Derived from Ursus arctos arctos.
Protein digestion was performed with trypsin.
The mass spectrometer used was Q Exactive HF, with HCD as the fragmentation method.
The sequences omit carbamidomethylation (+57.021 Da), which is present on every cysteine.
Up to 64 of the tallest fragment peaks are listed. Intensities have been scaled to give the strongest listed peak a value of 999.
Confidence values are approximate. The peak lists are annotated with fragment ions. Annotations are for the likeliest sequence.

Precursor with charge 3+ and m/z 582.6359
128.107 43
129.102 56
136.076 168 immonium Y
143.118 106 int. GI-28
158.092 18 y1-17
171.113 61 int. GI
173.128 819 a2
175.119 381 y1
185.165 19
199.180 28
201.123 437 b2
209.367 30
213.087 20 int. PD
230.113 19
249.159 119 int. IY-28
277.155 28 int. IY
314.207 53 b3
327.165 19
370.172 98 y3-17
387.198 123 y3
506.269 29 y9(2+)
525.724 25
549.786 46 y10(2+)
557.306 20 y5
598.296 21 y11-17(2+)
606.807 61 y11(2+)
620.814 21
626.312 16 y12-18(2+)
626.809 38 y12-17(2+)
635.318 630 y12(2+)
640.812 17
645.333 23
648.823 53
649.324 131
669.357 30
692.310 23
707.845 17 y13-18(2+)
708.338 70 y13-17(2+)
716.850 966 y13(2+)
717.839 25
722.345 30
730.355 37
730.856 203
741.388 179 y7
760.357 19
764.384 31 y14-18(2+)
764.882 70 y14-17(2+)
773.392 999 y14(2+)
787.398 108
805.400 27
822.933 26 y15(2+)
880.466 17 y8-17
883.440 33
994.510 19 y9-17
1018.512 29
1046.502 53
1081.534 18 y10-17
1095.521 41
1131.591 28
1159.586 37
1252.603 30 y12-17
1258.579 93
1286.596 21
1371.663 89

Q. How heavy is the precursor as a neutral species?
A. 1744.886 Da, obtained as 3 × (m/z − 1.00728).

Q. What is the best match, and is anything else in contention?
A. TVIYGNSNRPSGIPDR, probability 99%

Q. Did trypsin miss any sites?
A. No site was missed.

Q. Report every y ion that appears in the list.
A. y1, y3, y5, y7, y9, y10, y11, y12, y13, y14 and y15.